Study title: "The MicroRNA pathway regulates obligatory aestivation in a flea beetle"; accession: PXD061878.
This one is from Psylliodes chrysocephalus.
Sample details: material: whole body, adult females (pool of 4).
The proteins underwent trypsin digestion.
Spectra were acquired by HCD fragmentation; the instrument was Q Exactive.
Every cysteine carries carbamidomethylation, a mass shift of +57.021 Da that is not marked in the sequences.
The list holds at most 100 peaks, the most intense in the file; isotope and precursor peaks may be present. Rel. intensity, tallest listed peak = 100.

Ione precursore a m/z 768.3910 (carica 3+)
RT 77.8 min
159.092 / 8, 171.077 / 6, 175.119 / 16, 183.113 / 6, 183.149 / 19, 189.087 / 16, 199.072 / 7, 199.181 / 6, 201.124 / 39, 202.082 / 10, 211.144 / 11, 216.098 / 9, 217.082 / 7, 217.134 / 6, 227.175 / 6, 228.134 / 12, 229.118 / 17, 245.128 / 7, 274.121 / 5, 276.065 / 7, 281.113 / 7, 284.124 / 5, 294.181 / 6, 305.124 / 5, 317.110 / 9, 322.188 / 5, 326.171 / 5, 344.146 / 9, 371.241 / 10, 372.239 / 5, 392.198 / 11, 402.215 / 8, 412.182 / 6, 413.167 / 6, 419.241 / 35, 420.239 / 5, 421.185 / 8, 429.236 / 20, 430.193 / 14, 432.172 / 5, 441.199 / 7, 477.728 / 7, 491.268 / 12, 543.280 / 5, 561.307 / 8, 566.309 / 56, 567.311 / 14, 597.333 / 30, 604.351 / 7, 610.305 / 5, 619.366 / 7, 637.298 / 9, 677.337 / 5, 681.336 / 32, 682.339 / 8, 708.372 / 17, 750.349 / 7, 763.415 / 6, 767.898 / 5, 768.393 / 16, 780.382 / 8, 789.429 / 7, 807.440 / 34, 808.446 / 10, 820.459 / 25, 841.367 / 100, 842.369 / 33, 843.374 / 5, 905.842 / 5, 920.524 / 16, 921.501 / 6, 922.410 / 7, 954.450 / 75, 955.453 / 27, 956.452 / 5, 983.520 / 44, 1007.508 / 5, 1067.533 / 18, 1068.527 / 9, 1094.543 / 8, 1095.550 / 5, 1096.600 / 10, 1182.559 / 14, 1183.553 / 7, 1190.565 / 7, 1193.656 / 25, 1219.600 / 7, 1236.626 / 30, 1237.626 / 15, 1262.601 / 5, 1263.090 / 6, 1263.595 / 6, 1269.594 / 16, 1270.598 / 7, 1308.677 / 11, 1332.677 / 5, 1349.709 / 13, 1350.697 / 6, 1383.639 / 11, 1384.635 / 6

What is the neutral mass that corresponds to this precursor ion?
2302.151 Da, calculated as (m/z − 1.00728) × 3.

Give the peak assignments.
m/z 171.077: b(2)-H2O
m/z 175.119: y(1)
m/z 189.087: b(2)
m/z 199.181: int(II-CO)
m/z 202.082: int(NS)
m/z 217.134: int(PF-CO)
m/z 227.175: int(II)
m/z 228.134: int(LN)
m/z 245.128: int(PF)
m/z 274.121: int(IC)
m/z 276.065: int(CD)
m/z 317.110: int(NSD)
m/z 322.188: y(2)
m/z 392.198: int(PFF)
m/z 402.215: y(3)-NH3
m/z 412.182: y(6)-H2O++
m/z 419.241: y(3)
m/z 421.185: y(6)++
m/z 429.236: int(SDII)
m/z 430.193: int(LNSD)
m/z 477.728: y(7)++
m/z 491.268: int(PFFV)
m/z 561.307: b(5)
m/z 566.309: y(4)
m/z 567.311: y(4) iso1
m/z 604.351: int(PFFVL)
m/z 610.305: b(11)-NH3++
m/z 681.336: y(5)
m/z 682.339: y(5) iso1
m/z 708.372: b(6)
m/z 768.393: prec+++
m/z 789.429: b(7)-H2O
m/z 807.440: b(7)
m/z 808.446: b(7) iso1
m/z 841.367: y(6)
m/z 842.369: y(6) iso1
m/z 843.374: y(6) iso2
m/z 920.524: b(8)
m/z 954.450: y(7)
m/z 955.453: y(7) iso1
m/z 956.452: y(7) iso2
m/z 1067.533: y(8)
m/z 1182.559: y(9)
m/z 1183.553: y(9) iso1
m/z 1219.600: b(11)-NH3
m/z 1236.626: b(11)
m/z 1237.626: b(11) iso1
m/z 1269.594: y(10)
m/z 1270.598: y(10) iso1
m/z 1332.677: b(12)-NH3
m/z 1349.709: b(12)
m/z 1383.639: y(11)
m/z 1384.635: y(11) iso1

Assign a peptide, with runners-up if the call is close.
1) STKPFFVLNSDIICDFPFR (0.99)
Apparently also in the isolation window: DIDPIYGNLEIFK (2+, m/z 768.90): b(2) 229.118, y(2) 294.181, b(3) 344.146, b(4) 441.199, y(7) 820.459, y(8) 983.520, y(9) 1096.600, y(10) 1193.656, y(11) 1308.677